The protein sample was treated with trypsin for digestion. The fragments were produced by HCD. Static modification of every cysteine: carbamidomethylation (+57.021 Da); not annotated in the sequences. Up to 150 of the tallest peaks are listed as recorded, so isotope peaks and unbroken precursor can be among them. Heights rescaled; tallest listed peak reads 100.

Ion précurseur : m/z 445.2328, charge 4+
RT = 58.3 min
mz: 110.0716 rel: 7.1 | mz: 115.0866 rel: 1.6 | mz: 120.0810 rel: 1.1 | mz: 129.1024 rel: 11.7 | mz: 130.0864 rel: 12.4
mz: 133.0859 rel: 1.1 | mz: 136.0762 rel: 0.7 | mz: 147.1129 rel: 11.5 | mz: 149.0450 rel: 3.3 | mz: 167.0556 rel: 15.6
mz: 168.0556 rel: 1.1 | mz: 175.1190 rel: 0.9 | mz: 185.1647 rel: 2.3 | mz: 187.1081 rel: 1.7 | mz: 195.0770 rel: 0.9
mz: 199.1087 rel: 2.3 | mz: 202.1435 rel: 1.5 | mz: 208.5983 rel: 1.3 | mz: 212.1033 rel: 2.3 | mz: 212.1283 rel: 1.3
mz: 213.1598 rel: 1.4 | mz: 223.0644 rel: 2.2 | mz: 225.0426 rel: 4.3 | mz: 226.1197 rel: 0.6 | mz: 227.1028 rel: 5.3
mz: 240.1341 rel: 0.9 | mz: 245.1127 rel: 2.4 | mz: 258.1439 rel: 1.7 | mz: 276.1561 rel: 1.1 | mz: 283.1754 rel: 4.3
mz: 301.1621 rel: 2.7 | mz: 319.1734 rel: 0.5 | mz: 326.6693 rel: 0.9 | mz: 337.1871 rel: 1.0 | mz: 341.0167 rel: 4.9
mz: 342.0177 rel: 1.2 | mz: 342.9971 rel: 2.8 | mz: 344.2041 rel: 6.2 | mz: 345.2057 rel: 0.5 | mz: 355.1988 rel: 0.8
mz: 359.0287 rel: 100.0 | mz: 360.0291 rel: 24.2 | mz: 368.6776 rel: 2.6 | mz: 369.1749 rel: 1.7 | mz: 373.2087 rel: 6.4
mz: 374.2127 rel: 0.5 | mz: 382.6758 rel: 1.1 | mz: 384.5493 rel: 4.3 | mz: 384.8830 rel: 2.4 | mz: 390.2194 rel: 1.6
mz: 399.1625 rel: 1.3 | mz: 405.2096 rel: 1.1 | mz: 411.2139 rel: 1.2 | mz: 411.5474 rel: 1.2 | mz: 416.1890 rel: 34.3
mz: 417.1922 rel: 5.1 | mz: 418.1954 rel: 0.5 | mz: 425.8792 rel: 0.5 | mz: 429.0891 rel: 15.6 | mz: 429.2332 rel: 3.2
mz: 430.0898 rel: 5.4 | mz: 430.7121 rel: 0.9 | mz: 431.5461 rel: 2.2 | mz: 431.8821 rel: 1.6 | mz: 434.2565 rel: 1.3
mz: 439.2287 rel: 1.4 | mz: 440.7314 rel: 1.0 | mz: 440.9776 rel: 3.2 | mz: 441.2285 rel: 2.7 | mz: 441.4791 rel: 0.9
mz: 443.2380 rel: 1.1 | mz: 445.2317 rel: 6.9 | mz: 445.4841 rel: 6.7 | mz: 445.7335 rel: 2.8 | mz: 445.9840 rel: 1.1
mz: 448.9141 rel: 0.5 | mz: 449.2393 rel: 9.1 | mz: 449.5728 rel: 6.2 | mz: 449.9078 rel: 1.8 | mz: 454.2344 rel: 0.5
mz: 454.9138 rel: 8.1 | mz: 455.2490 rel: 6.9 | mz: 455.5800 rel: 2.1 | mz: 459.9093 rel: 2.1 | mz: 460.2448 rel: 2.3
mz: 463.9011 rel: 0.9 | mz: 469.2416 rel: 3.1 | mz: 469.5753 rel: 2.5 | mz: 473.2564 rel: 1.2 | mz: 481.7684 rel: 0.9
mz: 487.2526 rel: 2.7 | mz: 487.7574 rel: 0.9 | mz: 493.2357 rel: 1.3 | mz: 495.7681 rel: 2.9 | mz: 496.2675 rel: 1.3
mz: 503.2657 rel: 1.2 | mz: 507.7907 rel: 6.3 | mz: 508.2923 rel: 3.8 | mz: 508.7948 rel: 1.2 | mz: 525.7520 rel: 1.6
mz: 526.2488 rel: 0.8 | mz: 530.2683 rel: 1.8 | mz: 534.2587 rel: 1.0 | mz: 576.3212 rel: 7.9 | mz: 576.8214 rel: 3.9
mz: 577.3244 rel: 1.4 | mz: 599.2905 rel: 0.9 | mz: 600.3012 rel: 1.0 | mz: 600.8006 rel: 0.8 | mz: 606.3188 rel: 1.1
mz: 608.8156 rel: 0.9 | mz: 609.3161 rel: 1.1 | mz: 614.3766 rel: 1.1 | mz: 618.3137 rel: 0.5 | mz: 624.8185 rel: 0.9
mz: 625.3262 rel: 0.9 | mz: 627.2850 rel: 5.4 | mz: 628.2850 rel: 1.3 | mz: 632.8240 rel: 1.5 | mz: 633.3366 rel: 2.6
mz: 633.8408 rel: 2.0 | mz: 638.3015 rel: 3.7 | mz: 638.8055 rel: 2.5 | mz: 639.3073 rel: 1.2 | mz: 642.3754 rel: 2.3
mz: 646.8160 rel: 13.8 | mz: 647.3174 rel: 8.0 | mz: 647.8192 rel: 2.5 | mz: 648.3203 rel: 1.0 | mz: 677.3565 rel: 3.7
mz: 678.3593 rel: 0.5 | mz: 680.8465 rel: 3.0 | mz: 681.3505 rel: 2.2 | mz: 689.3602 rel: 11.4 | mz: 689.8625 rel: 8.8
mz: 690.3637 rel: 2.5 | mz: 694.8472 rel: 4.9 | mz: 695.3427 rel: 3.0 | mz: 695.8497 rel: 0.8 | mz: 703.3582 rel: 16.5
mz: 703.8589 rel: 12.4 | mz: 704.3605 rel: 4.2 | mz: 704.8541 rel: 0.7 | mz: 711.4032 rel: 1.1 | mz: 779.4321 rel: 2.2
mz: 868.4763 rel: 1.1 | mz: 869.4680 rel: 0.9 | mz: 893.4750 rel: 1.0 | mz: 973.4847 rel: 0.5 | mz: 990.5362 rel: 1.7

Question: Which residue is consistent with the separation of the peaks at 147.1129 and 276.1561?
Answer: Peak-to-peak difference 129.0432; matches glutamate (E), residue mass 129.0426.

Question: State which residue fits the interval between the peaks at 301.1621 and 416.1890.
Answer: The observed gap, 115.0269, agrees with the residue mass of aspartate (D), 115.0269.

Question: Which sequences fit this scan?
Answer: SGRDPNHFRPAGLPEK (prob. 99%)

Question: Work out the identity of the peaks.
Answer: [(147.11, "y(1)"), (276.16, "y(2)"), (373.21, "y(3)"), (187.11, "y(3)++"), (711.40, "y(7)"), (434.26, "y(8)++"), (507.79, "y(9)++"), (576.32, "y(10)++"), (384.55, "y(10)+++"), (633.34, "y(11)++"), (454.91, "y(12)+++"), (301.16, "b(3)"), (416.19, "b(4)"), (208.60, "b(4)++"), (627.29, "b(6)"), (382.68, "b(7)++"), (534.26, "b(9)++"), (646.82, "b(12)++"), (431.55, "b(12)+++"), (703.36, "b(13)++"), (469.24, "b(13)+++"), (129.10, "y(1)-H2O"), (130.09, "y(1)-NH3"), (258.14, "y(2)-H2O"), (355.20, "y(3)-H2O"), (399.16, "b(4)-NH3"), (525.75, "b(9)-NH3++"), (638.30, "b(12)-NH3++"), (694.85, "b(13)-NH3++"), (599.29, "a(6)"), (440.73, "precursor-H2O++++"), (440.98, "precursor-NH3++++"), (445.23, "precursor++++"), (226.12, "internal PAG"), (110.07, "imm. H"), (120.08, "imm. F"), (374.21, "y(3) isotope"), (384.88, "y(10)+++ isotope"), (417.19, "b(4) isotope"), (418.20, "b(4) 2nd isotope"), (431.88, "b(12)+++ isotope"), (441.23, "precursor-NH3++++ isotope"), (441.48, "precursor-NH3++++ 2nd isotope"), (445.48, "precursor++++ isotope"), (445.73, "precursor++++ 2nd isotope"), (445.98, "precursor++++ 3rd isotope"), (455.25, "y(12)+++ isotope"), (455.58, "y(12)+++ 2nd isotope"), (469.58, "b(13)+++ isotope"), (508.29, "y(9)++ isotope"), (508.79, "y(9)++ 2nd isotope"), (526.25, "b(9)-NH3++ isotope"), (576.82, "y(10)++ isotope"), (577.32, "y(10)++ 2nd isotope"), (628.29, "b(6) isotope"), (633.84, "y(11)++ isotope"), (638.81, "b(12)-NH3++ isotope"), (639.31, "b(12)-NH3++ 2nd isotope"), (647.32, "b(12)++ isotope"), (647.82, "b(12)++ 2nd isotope"), (648.32, "b(12)++ 3rd isotope"), (695.34, "b(13)-NH3++ isotope"), (695.85, "b(13)-NH3++ 2nd isotope"), (703.86, "b(13)++ isotope"), (704.36, "b(13)++ 2nd isotope")]

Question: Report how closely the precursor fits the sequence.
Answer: The deviation from the calculated m/z of 445.2328 is +0.1 ppm.

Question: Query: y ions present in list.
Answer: y1, y2, y3, y7, y8, y9, y10, y11 and y12.

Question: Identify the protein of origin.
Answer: Serum amyloid A-2 protein (SAA2, P0DJI9), residues 106 to 121.

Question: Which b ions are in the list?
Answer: b3, b4, b6, b7, b9, b12 and b13.